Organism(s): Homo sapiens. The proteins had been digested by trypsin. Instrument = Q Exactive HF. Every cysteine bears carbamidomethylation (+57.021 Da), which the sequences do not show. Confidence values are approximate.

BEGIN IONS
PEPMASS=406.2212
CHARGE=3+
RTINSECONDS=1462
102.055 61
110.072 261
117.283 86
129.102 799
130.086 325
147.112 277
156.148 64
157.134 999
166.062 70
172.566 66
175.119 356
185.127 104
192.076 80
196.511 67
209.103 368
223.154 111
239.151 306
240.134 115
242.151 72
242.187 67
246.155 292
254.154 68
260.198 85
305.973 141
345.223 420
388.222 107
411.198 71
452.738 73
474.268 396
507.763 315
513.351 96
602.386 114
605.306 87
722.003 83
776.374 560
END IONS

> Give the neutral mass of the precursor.
1215.642 Da, from (m/z − 1.00728) × 3.

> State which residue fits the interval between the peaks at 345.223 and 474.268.
Peak-to-peak difference 129.045; matches glutamate (E), residue mass 129.043.

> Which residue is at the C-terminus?
Arginine (R)

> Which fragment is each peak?
- imm E, 102.055
- a2, 157.134
- y1, 175.119
- b2, 185.127
- internal IQ, 242.151
- y2, 246.155
- y3, 345.223
- y8 2+, 452.738
- y4, 474.268
- y9-H2O 2+, 507.763
- y5, 605.306
- y7, 776.374

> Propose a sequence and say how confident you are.
AIQKGNMEVAR
Chance of being right: 0.99
Alternative assignments: none close

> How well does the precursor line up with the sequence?
The calculated m/z equals 406.2204; accordingly, the error equals +2.0 ppm.

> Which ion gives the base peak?
The annotation at m/z 157.134 is a2, which stands for the first 2 residues (AI), charge 1+, minus CO.